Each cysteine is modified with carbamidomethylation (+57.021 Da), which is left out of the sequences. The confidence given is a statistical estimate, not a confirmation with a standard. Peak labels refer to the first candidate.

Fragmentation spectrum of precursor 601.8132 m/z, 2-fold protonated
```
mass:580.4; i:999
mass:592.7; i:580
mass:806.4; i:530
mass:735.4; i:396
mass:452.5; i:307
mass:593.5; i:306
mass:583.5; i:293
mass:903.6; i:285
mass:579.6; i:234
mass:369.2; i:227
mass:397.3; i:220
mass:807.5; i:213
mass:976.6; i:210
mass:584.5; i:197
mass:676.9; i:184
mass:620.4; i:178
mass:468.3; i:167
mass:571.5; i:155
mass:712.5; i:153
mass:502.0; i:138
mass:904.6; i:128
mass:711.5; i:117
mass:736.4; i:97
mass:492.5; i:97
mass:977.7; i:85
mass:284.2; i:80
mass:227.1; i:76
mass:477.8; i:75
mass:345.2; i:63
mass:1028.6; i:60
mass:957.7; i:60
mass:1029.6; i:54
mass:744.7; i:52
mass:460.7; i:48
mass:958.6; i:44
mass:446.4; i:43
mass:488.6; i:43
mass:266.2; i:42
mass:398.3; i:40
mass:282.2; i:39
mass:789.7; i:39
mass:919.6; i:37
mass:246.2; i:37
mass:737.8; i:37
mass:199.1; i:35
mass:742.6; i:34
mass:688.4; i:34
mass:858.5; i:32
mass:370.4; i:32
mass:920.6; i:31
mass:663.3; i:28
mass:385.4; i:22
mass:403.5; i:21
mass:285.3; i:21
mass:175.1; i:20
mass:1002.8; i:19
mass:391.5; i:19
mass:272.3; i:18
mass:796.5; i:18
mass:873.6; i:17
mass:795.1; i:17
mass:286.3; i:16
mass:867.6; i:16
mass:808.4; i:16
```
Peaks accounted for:
m/z 175.1: y1 +R
m/z 246.2: y2 +A
m/z 345.2: y3 +V
m/z 492.5: y4 +M(+15.99)
m/z 620.4: y5 +Q
m/z 735.4: y6 +D
m/z 806.4: y7 +A
m/z 919.6: y8 +L
m/z 976.6: y9 +G
m/z 227.1: b2 +(+26.02)-LS
m/z 284.2: b3 +G
m/z 397.3: b4 +L
m/z 468.3: b5 +A
m/z 583.5: b6 +D
m/z 711.5: b7 +Q
m/z 858.5: b8 +M(+15.99)
m/z 957.7: b9 +V
m/z 1028.6: b10 +A
m/z 266.2: b3-H2O
m/z 199.1: a2
m/z 592.7: parent-H2O++
m/z 398.3: b4 isotope
m/z 736.4: y6 isotope
m/z 807.5: y7 isotope
m/z 977.7: y9 isotope
Suggested sequence: (+26.02)-LSGLADQM(+15.99)VAR
Confidence: probable
Modified residues: an acetaldehyde adduct on the N-terminus and oxidation on M8
Error: -0.5 ppm
Explained intensity: 47%
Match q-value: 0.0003
Protein match: CD2 antigen cytoplasmic tail-binding protein 2 (CD2BP2, O95400)
Position in protein: 202-212
Measured neutral mass: 1201.612 Da

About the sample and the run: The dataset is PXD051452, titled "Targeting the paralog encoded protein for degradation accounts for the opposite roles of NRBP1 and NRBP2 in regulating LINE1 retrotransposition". The specimen is from Homo sapiens. Experimental condition: strain: MCF-7; material: cells; extract: immunoprecipitate, in-gel trypsin digest. Digestion enzyme: trypsin. Low-resolution MS/MS; allow 0.5 m/z on fragment masses.